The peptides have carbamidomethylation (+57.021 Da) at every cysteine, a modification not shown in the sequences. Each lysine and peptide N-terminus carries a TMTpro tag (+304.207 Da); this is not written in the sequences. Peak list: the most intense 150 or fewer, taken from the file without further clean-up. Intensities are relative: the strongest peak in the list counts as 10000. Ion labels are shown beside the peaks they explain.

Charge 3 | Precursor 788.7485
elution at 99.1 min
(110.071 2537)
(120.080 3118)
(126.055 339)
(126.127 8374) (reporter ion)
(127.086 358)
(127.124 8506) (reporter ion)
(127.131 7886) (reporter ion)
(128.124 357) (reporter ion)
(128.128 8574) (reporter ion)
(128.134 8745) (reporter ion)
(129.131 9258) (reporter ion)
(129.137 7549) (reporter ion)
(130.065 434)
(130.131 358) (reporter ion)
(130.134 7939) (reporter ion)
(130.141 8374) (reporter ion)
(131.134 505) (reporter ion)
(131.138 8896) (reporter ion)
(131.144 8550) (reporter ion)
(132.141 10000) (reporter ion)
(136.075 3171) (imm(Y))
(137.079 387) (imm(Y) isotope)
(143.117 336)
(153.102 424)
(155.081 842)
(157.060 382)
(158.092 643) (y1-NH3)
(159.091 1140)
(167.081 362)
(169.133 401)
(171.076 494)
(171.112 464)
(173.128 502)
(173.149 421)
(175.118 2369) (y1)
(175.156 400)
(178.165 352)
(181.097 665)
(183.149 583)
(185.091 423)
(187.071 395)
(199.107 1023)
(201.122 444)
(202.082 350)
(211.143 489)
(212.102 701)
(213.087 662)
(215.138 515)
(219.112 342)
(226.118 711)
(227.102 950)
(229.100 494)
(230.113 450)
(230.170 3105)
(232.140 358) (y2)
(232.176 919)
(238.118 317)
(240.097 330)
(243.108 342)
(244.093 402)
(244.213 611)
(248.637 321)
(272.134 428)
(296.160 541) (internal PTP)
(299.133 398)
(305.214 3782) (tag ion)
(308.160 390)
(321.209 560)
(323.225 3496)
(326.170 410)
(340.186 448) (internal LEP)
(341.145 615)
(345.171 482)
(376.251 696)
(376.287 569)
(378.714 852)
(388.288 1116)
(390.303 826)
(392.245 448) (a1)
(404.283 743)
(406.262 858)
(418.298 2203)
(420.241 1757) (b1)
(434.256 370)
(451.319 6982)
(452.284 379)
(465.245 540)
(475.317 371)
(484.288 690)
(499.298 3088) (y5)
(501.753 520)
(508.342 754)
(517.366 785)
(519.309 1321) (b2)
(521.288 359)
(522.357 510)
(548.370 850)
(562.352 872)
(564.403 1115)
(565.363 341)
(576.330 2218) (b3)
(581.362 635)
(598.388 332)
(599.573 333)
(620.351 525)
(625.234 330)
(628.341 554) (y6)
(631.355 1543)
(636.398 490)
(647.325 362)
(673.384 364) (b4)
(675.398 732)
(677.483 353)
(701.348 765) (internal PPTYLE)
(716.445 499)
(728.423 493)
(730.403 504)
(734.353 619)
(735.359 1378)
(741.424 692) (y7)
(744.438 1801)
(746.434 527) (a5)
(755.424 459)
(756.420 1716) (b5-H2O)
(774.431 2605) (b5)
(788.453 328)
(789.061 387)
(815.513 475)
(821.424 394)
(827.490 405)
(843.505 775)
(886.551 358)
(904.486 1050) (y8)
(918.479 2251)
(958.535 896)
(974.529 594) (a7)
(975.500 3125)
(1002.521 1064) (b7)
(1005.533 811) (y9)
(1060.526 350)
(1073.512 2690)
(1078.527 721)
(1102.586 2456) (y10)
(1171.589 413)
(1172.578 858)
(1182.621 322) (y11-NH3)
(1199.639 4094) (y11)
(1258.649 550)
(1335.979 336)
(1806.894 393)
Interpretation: DVGPTPMYPPTYLEPGIGR (99%)
Calculated monoisotopic mass: 2363.2156 Da; Error: +3.4 ppm; Intensity explained: 62%; Cleavages seen: 15 of 18; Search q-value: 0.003; Protein: LIM domain-binding protein 1 (Ldb1, P70662); Residues: 41-59; Taxon: Mus musculus; Order not shown by the fragments: P6-M7, P15-I17

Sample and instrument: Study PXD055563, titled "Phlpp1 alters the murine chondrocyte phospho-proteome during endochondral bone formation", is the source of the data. Derived from Mus musculus. Sample conditions: material: chondrocytes; extract: total protein (unenriched); fraction: 01. The protease used was trypsin. For these measurements the instrument was Orbitrap Fusion Lumos.